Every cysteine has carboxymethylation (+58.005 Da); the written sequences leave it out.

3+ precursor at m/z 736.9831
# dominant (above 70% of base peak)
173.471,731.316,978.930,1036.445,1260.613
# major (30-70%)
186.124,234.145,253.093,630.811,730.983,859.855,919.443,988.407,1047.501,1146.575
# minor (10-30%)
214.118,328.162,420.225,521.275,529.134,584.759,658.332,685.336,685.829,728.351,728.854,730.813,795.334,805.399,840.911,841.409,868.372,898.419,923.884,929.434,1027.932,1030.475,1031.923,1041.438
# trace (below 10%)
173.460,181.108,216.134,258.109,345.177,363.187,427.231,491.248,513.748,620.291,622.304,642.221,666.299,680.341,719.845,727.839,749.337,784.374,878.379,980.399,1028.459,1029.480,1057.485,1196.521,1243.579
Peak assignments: y2 (234.145), y3 (363.187), y4 (491.248), y5 (620.291), y6 (749.337), y7 (878.379), y8 (1041.438), y12 2+ (784.374), y13 2+ (840.911), y14 2+ (898.419), y15 2+ (978.930), y16 2+ (1036.445), b2 (253.093), b4 (529.134), b5 (642.221), b9 2+ (584.759), b11 2+ (730.813), b12 2+ (795.334), b13 2+ (859.855), b14 2+ (923.884), b15 2+ (988.407), b16 2+ (1031.923), y2-H2O (216.134), y3-H2O (345.177), y16-NH3 2+ (1027.932), precursor-H2O 3+ (730.983), precursor-NH3 3+ (731.316), EQ internal (258.109), y13 2+ isotope (841.409)
Match: HDCDLLREQYEEEQESK (prob. 99%)
Modifications: only the fixed ones | Molecular formula: C90H137N25O38S | Calculated mass: 2207.9277 Da | Precursor error: -0.1 ppm | Intensity explained: 51% | Backbone bonds with an ion: 13 of 16 | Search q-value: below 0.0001 | Stretches of unproven order: L6-Q9

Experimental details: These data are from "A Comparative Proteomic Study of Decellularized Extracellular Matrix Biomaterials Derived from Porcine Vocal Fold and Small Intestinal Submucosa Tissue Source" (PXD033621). The specimen is from Sus scrofa. Sample conditions: material: vocal fold; treatment: native (not decellularized). For digestion, trypsin was used. The instrument was Orbitrap Fusion.